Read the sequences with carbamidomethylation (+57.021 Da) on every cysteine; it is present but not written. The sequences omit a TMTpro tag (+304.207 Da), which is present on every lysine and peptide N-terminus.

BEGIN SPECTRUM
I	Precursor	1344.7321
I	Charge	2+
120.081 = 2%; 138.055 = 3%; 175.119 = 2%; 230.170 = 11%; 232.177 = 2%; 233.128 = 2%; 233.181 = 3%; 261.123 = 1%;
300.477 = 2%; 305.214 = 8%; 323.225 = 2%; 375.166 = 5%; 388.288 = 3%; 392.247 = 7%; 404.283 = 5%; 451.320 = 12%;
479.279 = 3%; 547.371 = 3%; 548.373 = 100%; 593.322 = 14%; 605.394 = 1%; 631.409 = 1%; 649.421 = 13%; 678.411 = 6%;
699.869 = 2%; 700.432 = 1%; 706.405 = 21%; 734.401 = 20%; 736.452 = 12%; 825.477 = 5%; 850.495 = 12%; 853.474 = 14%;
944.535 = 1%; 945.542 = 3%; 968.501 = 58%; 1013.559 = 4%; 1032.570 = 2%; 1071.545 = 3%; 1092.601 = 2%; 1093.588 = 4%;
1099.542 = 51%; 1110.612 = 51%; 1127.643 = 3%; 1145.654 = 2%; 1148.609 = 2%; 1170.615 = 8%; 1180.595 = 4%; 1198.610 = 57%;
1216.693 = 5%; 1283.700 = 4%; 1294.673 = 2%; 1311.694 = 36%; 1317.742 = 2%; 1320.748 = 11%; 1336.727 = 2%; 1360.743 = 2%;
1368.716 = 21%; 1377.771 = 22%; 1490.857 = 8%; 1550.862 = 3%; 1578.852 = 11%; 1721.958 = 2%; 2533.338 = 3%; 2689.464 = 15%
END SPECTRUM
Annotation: 451.320: y1 | 548.373: y2 | 649.421: y3 | 736.452: y4 | 850.495: y5 | 1013.559: y6 | 1110.612: y7 | 1320.748: y9 | 1377.771: y10 | 1490.857: y11 | 392.247: b1 | 479.279: b2 | 593.322: b3 | 706.405: b4 | 853.474: b5 | 968.501: b6 | 1099.542: b7 | 1198.610: b8 | 1311.694: b9 | 1368.716: b10 | 1578.852: b12 | 631.409: y3-H2O | 1092.601: y7-H2O | 1093.588: y7-NH3 | 1360.743: y10-NH3 | 1180.595: b8-H2O | 1294.673: b9-NH3 | 678.411: a4 | 825.477: a5 | 1071.545: a7 | 1170.615: a8 | 1283.700: a9 | 1550.862: a12 | 233.128: int. PY-CO | 261.123: int. PY | 375.166: int. PYN | 120.081: F immonium | 305.214: cleaved tag
Suggested sequence: SSNLFDMVLGPLPYNSTPK - 99%
Mods: only the fixed ones | Share of listed intensity explained: 86% | Bonds covered: 17 of 18 | Protein's organism: Python bivittatus | Cleavage: one end was not made by the enzyme | Order not fixed by the main ion series: P11-L12

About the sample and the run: The sample material stems from Python bivittatus. The sample was digested using trypsin. Instrument used: Q Exactive HF-X. Fragments with a clear isotope pattern were recalculated as singly charged ions.